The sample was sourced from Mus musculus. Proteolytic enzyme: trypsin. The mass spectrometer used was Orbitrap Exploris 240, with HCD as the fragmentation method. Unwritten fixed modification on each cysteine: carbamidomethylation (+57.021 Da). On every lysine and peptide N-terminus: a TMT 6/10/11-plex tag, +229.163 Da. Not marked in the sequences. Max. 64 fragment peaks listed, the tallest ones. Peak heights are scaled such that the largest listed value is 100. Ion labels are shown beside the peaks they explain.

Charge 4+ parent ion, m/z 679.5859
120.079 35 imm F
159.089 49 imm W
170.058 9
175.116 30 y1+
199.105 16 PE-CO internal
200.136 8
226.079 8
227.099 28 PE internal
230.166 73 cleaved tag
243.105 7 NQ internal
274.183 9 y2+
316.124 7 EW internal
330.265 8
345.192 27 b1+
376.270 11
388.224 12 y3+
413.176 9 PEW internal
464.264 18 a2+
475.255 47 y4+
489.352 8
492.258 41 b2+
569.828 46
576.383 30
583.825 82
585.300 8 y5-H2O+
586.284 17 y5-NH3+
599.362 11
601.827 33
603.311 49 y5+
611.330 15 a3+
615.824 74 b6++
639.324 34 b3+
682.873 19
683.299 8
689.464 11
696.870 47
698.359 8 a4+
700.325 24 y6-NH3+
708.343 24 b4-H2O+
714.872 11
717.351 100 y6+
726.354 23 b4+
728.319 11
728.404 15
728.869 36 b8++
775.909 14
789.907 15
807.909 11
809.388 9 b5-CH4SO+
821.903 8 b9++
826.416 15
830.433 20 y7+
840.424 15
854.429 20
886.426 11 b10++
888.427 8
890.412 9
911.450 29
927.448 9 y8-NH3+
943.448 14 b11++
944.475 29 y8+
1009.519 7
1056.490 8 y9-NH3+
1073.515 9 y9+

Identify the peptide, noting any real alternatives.
DFFSM[Oxidation]KPEWENLNQSNVR
How sure: 99%

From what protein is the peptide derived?
Solute carrier family 12 member 5 (Slc12a5, Q91V14), residues 1053 to 1070.